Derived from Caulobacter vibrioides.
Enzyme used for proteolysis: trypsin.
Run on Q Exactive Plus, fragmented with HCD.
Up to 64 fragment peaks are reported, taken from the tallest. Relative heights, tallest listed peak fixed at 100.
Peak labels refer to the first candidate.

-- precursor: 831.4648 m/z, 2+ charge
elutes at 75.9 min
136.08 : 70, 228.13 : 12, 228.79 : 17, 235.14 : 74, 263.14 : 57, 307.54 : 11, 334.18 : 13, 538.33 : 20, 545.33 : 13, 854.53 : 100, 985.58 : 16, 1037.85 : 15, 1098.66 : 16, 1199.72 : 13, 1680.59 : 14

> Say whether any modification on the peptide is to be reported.
Negative.

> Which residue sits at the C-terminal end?
K = lysine.

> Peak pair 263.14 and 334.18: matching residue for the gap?
That is a gap of 71.04, so it matches alanine (A) (residue mass 71.04).

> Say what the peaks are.
545.33,y5
854.53,y8
985.58,y9
1098.66,y10
1199.72,y11
263.14,b2
334.18,b3
235.14,a2
538.33,int PLVLD
136.08,immonium Y

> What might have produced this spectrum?
1. YVAETLMPLVLDLGK | 99%